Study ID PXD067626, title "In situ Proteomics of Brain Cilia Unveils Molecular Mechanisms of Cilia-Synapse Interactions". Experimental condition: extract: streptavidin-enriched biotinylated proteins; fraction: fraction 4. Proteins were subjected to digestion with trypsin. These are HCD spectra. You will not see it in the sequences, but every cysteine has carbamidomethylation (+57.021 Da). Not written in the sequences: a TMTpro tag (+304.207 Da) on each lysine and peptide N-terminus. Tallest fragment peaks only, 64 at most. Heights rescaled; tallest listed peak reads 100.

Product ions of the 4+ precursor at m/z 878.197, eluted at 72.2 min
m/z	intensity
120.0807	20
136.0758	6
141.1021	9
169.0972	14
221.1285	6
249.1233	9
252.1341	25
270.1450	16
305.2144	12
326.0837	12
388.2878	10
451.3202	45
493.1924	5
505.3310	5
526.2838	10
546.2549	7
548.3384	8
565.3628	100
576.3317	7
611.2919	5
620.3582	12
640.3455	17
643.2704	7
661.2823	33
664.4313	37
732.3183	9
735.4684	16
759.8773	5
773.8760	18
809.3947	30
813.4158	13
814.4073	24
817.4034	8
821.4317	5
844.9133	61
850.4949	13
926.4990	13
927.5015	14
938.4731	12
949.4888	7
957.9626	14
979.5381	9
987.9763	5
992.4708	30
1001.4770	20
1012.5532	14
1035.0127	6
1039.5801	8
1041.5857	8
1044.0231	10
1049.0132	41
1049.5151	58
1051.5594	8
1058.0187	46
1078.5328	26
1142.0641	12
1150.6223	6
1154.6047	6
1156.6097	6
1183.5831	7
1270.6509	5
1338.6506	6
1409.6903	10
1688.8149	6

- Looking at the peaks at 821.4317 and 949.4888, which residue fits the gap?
  gap=128.0571; residue=glutamine (Q); residue mass=128.0586

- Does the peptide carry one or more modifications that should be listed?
  No.

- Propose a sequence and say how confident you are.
  SIDSNQEPYAHAAPESIPATFEDAVNK (almost certain, 99%)

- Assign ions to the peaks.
  120.08 is imm. F, 136.08 is imm. Y, 141.10 is internal AP-CO, 169.10 is internal AP, 221.13 is internal TF-CO, 249.12 is internal TF, 252.13 is internal PAT-H2O, 270.15 is internal PAT, 305.21 is tag ion, 451.32 is y1+, 493.19 is internal TFED, 505.33 is b2+, 546.25 is internal PATFE, 548.34 is y2-NH3+, 565.36 is y2+, 611.29 is internal PYAHAA, 620.36 is b3+, 661.28 is internal PATFED, 664.43 is y3+, 735.47 is y4+, 773.88 is b11++, 809.39 is b12++, 821.43 is b5+, 844.91 is b13++, 850.49 is y5+, 949.49 is b6+, 957.96 is b15++, 979.54 is y6+, 992.47 is b16-H2O++, 1001.48 is b16++, 1049.01 is b17-H2O++, 1049.52 is b17-NH3++, 1058.02 is b17++, 1078.53 is b7+, 1142.06 is b19++, 1183.58 is b20-H2O++, 1338.65 is b9+, 1409.69 is b10+, 1688.81 is b13+

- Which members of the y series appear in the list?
  y1, y2, y3, y4, y5 and y6.